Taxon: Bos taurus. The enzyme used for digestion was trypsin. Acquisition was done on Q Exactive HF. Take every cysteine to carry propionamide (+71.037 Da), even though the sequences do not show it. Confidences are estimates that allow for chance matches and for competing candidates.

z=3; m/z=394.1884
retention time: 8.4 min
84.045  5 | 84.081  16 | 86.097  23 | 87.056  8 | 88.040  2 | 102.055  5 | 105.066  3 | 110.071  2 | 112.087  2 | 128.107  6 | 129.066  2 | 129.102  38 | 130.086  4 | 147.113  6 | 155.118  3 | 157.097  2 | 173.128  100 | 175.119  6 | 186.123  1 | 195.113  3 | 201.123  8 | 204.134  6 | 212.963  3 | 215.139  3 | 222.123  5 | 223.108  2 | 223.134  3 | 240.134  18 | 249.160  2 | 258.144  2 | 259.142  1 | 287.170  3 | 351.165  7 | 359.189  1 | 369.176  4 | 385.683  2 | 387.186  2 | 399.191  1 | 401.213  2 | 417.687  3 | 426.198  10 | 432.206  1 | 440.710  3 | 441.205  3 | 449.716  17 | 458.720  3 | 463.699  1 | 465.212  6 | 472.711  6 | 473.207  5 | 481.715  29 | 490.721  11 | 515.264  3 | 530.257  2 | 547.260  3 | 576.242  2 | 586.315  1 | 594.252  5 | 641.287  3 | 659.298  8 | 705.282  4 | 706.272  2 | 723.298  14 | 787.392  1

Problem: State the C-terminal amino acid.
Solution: K, lysine.

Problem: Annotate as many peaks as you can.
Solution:
* 147.113 = y1 +K
* 204.134 = y2 +G
* 351.165 = y3 +M(ox)
* 465.212 = y4 +N
* 594.252 = y5 +E
* 723.298 = y6 +E
* 426.198 = y7++ +K
* 490.721 = y8++ +E
* 547.260 = y9++ +I
* 201.123 = b2 +SI
* 129.102 = y1-H2O
* 130.086 = y1-NH3
* 186.123 = y2-H2O
* 287.170 = y3-CH4SO
* 401.213 = y4-CH4SO
* 530.257 = y5-CH4SO
* 576.242 = y5-H2O
* 659.298 = y6-CH4SO
* 705.282 = y6-H2O
* 706.272 = y6-NH3
* 787.392 = y7-CH4SO
* 417.687 = y7-NH3++
* 458.720 = y8-CH4SO++
* 481.715 = y8-H2O++
* 515.264 = y9-CH4SO++
* 173.128 = a2
* 240.134 = int EK-H2O
* 258.144 = int EK
* 369.176 = int EKE-H2O
* 387.186 = int EKE
* 84.045 = imm(E-H2O)
* 84.081 = imm(K-NH3)
* 86.097 = imm(L/I)
* 87.056 = imm(N)
* 102.055 = imm(E)

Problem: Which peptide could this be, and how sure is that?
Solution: SIEKEENM(ox)GK
Estimated confidence: secure, 99%